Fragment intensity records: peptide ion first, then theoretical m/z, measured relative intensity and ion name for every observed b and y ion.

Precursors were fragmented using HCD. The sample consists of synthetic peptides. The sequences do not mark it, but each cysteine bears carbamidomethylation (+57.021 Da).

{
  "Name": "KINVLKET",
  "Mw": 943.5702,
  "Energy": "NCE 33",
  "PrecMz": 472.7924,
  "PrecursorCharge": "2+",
  "data": [[120.066,57,"y1"],[242.186,100,"b2"],[249.108,18,"y2"],[348.742,2,"b6(2+)"],[356.229,14,"b3"],[377.203,93,"y3"],[413.263,86,"b7(2+)"],[455.298,50,"b4"],[490.287,41,"y4"],[568.382,76,"b5"],[589.356,10,"y5"],[696.477,29,"b6"],[703.398,47,"y6"],[816.483,21,"y7"],[825.519,7,"b7"]]
}

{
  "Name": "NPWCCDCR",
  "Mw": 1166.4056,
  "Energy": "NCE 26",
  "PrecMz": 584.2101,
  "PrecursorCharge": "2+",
  "data": [[175.119,4,"y1"],[212.103,7,"b2"],[335.150,40,"y2"],[385.623,2,"y5(2+)"],[398.182,17,"b3"],[450.177,6,"y3"],[478.662,31,"y6(2+)"],[527.189,100,"y7(2+)"],[558.213,4,"b4"],[610.207,37,"y4"],[770.238,72,"y5"],[833.271,7,"b6"],[956.317,33,"y6"],[1053.370,2,"y7"]]
}

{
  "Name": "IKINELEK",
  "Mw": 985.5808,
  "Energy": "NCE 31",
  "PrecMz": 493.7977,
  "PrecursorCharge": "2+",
  "data": [[147.113,10,"y1"],[242.186,13,"b2"],[276.155,7,"y2"],[355.270,6,"b3"],[356.224,1,"b6(2+)"],[389.239,7,"y3"],[437.256,57,"y7(2+)"],[469.313,1,"b4"],[518.282,5,"y4"],[598.356,3,"b5"],[632.325,25,"y5"],[711.440,1,"b6"],[745.409,100,"y6"],[840.483,2,"b7"],[873.504,25,"y7"]]
}

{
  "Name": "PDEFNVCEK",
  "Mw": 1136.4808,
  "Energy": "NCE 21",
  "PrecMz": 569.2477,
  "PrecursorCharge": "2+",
  "data": [[147.113,17,"y1"],[213.087,81,"b2"],[276.155,10,"y2"],[342.130,55,"b3"],[436.186,45,"y3"],[489.198,25,"b4"],[535.254,24,"y4"],[603.241,13,"b5"],[649.297,55,"y5"],[702.309,20,"b6"],[796.366,64,"y6"],[862.340,6,"b7"],[925.408,100,"y7"],[991.383,12,"b8"],[1040.435,84,"y8"]]
}

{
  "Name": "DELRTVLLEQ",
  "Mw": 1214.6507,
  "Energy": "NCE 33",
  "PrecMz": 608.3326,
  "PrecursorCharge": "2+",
  "data": [[147.076,42,"y1"],[245.077,13,"b2"],[276.119,13,"y2"],[308.158,1,"b5(2+)"],[357.693,9,"b6(2+)"],[358.161,1,"b3"],[389.203,3,"y3"],[414.235,15,"b7(2+)"],[470.777,5,"b8(2+)"],[502.287,1,"y4"],[514.262,7,"b4"],[535.298,2,"b9(2+)"],[615.310,7,"b5"],[714.378,35,"b6"],[827.462,100,"b7"],[858.504,1,"y7"],[940.546,72,"b8"],[971.588,2,"y8"],[1069.589,70,"b9"]]
}

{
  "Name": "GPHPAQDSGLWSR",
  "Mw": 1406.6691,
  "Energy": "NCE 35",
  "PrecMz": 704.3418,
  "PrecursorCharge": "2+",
  "data": [[155.081,26,"b2"],[175.119,30,"y1"],[262.151,6,"y2"],[292.140,63,"b3"],[558.775,14,"y10(2+)"],[627.305,17,"y11(2+)"],[675.831,5,"y12(2+)"],[703.316,6,"b7"],[705.368,31,"y6"],[820.395,10,"y7"],[948.453,14,"y8"],[1019.490,14,"y9"],[1116.543,100,"y10"]]
}

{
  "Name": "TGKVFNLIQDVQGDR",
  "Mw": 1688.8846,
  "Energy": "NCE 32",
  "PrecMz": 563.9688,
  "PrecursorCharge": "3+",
  "data": [[159.076,1,"b2"],[175.119,13,"y1"],[238.117,1,"y4(2+)"],[287.171,4,"b3"],[287.651,1,"y5(2+)"],[290.146,2,"y2"],[324.179,5,"b6(2+)"],[347.167,18,"y3"],[380.721,7,"b7(2+)"],[386.240,5,"b4"],[409.194,2,"y7(2+)"],[437.263,1,"b8(2+)"],[465.736,1,"y8(2+)"],[475.226,28,"y4"],[533.308,5,"b5"],[558.806,2,"b10(2+)"],[574.294,31,"y5"],[647.351,27,"b6"],[689.321,48,"y6"],[760.435,61,"b7"],[766.415,1,"y13(2+)"],[794.926,1,"y14(2+)"],[817.380,100,"y7"],[873.519,8,"b8"],[930.464,8,"y8"],[1001.578,1,"b9"],[1043.548,1,"y9"],[1116.605,3,"b10"],[1215.673,1,"b11"]]
}

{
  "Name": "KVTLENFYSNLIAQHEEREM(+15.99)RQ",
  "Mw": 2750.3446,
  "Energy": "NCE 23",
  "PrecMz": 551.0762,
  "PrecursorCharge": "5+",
  "data": [[147.076,3,"y1"],[228.171,2,"b2"],[286.176,1,"b5(2+)"],[329.218,2,"b3"],[343.198,1,"b6(2+)"],[416.732,4,"b7(2+)"],[432.703,1,"y6(2+)"],[442.302,8,"b4"],[443.870,3,"y10(3+)"],[481.565,12,"y11(3+)"],[497.225,1,"y7(2+)"],[519.260,12,"y12(3+)"],[541.779,3,"b9(2+)"],[557.274,16,"y13(3+)"],[565.754,3,"y8(2+)"],[571.345,9,"b5"],[586.285,100,"y14(3+)"],[629.783,4,"y9(2+)"],[640.639,64,"y15(3+)"],[665.302,19,"y10(2+)"],[685.388,24,"b6"],[689.662,8,"y16(3+)"],[721.844,19,"y11(2+)"],[727.676,3,"y17(3+)"],[778.386,6,"y12(2+)"],[832.456,17,"b7"],[835.407,3,"y13(2+)"],[878.923,3,"y14(2+)"],[960.455,1,"y15(2+)"],[995.520,1,"b8"]]
}

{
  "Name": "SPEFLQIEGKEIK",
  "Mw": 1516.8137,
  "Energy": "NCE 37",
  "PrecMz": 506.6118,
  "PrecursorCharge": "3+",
  "data": [[147.113,93,"y1"],[185.092,69,"b2"],[260.197,79,"y2"],[287.682,10,"y5(2+)"],[314.135,58,"b3"],[389.239,35,"y3"],[461.203,49,"b4"],[517.334,14,"y4"],[574.287,14,"b5"],[574.356,82,"y5"],[602.850,8,"y10(2+)"],[667.372,15,"y11(2+)"],[702.346,19,"b6"],[703.398,100,"y6"],[816.483,87,"y7"],[944.541,25,"y8"]]
}